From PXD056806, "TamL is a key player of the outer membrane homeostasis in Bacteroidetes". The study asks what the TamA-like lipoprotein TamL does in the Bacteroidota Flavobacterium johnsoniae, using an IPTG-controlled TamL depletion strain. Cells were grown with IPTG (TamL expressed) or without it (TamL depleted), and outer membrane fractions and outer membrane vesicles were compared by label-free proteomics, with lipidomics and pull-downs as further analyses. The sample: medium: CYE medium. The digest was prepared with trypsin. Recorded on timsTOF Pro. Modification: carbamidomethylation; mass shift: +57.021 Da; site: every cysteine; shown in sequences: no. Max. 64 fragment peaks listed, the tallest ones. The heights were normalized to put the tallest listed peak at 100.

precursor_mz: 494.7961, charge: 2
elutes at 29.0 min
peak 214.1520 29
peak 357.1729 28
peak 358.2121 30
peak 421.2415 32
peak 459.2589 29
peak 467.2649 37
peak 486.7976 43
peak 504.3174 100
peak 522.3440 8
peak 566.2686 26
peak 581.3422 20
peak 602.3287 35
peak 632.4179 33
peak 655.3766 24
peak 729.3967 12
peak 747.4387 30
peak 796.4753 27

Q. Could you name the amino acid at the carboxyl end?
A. That is lysine (K).

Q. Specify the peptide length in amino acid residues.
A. Length: 8 residues.

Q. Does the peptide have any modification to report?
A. No, none.

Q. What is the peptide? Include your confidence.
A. QLDKPFLK
Confidence in the match: very strong, 99%
Lower-ranked matches: none in contention

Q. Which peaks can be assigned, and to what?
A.
y4: 504.3174
b4-18: 467.2649
y5: 632.4179
y6: 747.4387
internal PFL: 358.2121
a2: 214.1520
b3: 357.1729
b6: 729.3967